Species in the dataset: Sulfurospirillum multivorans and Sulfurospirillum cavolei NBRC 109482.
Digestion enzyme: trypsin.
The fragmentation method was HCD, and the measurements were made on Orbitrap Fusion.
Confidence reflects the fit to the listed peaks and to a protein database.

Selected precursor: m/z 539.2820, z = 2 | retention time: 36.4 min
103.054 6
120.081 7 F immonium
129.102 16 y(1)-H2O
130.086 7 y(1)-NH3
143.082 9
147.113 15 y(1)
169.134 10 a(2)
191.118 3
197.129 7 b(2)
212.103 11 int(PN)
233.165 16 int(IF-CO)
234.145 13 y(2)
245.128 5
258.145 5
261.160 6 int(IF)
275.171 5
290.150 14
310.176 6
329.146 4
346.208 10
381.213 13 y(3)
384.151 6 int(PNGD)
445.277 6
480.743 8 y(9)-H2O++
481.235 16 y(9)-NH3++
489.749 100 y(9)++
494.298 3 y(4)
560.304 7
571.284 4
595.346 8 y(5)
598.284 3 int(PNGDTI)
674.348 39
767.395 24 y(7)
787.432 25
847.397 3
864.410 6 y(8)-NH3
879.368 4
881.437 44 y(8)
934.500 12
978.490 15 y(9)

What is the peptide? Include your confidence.
VPNGDTIFSK (prob. 0.99)
Another precursor seems to contribute: AAFLNDVAQK/2 at m/z 538.79, with b(2) 143.082, y(2) 275.171, b(3) 290.150, y(3) 346.208, y(4) 445.277, y(5) 560.304, y(6) 674.348, y(7) 787.432, y(8) 934.500